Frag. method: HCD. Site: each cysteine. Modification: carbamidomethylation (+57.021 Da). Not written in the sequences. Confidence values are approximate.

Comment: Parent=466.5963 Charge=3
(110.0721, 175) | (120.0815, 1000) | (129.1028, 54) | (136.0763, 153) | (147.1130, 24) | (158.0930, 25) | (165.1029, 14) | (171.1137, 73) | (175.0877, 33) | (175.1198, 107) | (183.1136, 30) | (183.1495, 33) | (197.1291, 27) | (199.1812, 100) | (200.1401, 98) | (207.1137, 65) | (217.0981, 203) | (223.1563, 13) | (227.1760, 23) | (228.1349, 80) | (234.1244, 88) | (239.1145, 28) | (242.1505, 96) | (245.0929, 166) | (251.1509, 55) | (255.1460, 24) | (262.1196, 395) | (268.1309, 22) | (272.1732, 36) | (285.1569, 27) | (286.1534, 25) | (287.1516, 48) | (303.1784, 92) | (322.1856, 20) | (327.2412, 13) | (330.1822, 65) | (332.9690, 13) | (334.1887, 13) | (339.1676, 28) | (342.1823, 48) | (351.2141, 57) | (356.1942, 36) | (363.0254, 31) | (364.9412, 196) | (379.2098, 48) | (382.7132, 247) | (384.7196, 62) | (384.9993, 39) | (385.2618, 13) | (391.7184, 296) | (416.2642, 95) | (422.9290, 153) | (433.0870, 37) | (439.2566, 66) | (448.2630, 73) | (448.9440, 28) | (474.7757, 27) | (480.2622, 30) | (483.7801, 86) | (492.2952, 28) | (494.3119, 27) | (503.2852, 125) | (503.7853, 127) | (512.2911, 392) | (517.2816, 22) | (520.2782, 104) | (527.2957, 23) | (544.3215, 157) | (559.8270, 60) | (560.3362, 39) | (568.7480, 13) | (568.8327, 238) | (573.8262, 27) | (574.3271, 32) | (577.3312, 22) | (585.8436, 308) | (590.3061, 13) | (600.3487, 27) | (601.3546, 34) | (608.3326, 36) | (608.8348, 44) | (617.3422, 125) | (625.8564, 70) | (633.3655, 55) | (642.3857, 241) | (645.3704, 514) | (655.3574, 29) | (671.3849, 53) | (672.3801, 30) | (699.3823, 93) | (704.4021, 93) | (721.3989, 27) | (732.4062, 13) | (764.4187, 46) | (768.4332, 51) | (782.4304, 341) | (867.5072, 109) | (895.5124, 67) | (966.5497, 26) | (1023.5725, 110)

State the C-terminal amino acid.
Arginine, R.

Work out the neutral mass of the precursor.
It is 1396.767 Da, since (m/z − 1.00728) × 3 gives that value.

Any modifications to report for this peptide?
Negative.

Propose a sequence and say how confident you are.
- FNIGALHTQIGAR (99%)

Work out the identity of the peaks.
110.0721 imm H
120.0815 imm F
158.0930 y_1-17
171.1137 internal IG
175.1198 y_1
200.1401 internal NI-28
223.1563 internal LH-28
228.1349 internal NI
234.1244 a_2
239.1145 internal HT
242.1505 internal QI
245.0929 b_2-17
251.1509 internal LH
262.1196 b_2
285.1569 internal NIG
286.1534 y_3-17
303.1784 y_3
356.1942 internal NIGA
379.2098 internal GALH
382.7132 y_7-18^2
391.7184 y_7^2
416.2642 y_4
439.2566 y_8-18^2
448.2630 y_8^2
474.7757 y_9-18^2
480.2622 internal LHTQ
483.7801 y_9^2
503.2852 y_10-18^2
503.7853 y_10-18^2 13C
512.2911 y_10^2
527.2957 y_5-17
544.3215 y_5
559.8270 y_11-18^2
568.8327 y_11^2
617.3422 y_12-17^2
625.8564 y_12^2
645.3704 y_6
764.4187 y_7-18
782.4304 y_7
895.5124 y_8
966.5497 y_9
1023.5725 y_10

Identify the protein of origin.
Rhophilin-1 (RHPN1, Q8TCX5), residues 218 to 230.